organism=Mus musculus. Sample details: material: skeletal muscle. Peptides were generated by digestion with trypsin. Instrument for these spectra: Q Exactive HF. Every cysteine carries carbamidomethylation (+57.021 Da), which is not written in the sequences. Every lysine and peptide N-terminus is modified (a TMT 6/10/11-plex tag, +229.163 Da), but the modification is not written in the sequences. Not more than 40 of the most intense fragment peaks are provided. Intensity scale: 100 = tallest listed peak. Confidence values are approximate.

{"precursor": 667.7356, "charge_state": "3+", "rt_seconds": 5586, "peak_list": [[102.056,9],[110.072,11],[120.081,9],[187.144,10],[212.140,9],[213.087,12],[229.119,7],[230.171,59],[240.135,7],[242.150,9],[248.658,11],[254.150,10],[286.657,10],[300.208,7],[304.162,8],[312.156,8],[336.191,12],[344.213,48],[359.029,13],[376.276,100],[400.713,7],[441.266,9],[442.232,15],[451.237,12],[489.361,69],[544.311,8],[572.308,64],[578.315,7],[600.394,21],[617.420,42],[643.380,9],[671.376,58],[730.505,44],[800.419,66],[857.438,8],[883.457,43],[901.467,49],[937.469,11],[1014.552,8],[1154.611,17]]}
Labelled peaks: 376.276 = y1+ +K | 489.361 = y2+ +L | 617.420 = y3+ +Q | 730.505 = y4+ +L | 344.213 = b1+ +N | 441.266 = b2+ +P | 572.308 = b3+ +M | 671.376 = b4+ +V | 800.419 = b5+ +E | 901.467 = b6+ +T | 1014.552 = b7+ +L | 600.394 = y3-NH3+ | 883.457 = b6-H2O+ | 1154.611 = b9-H2O+ | 544.311 = a3+ | 643.380 = a4+ | 229.119 = internal VE | 242.150 = internal LQ | 102.056 = Imm-E | 230.171 = tag ion
Ranked matches: {"NPMVETLGTVLQLK": "confident"}
Formula: C84[13C]8H159N19[15N]2O25S
Calculated monoisotopic mass: 2000.1746 Da
Matched intensity: 79%
Bonds covered: 11 of 13
Protein: Tyrosine-protein phosphatase non-receptor type 11 (Ptpn11, P35235)
Residues: 200-213
Species: Mus musculus
Neutral mass: 2000.185 Da